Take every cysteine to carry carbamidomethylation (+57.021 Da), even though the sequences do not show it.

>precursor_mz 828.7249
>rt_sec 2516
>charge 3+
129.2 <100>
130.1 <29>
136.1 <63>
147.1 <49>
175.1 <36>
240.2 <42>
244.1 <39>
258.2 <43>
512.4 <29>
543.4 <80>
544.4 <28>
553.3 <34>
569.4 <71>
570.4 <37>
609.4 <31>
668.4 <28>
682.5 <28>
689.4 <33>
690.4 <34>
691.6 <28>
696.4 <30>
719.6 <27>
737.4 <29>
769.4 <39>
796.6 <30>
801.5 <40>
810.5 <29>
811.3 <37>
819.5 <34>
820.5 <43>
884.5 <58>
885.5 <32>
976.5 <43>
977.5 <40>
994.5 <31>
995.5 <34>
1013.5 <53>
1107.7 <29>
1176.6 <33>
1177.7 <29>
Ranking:
- EQQTLHQEISNYEDTVGHVEK (99%)
Modified residues: none | Elemental formula: C105H162N30O40 | Explained intensity: 52% | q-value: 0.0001 | Neutral mass: 2483.153 Da | Order taken from the database: E1-Q2, Q3-H6, S10-N11, H18-E20
Peak labels: 129.2 = y1-H2O; 136.1 = Imm-Y; 147.1 = y1; 258.2 = b2; 512.4 = y4; 569.4 = y5; 668.4 = y6; 689.4 = y12^2+; 737.4 = b6; 769.4 = y7; 810.5 = y14^2+; 884.5 = y8; 885.5 = y8 M+1; 976.5 = b8-H2O; 994.5 = b8; 1013.5 = y9; 1107.7 = b9; 1176.6 = y10; 1177.7 = y10 M+1

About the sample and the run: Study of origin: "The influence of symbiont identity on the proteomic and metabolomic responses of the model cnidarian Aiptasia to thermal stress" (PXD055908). The biological source of the sample is Exaiptasia diaphana. Cleavage enzyme: trypsin. The fragmentation method was HCD, and the measurements were made on Orbitrap Fusion Lumos. The fragment scans are low resolution (about ±0.5 m/z).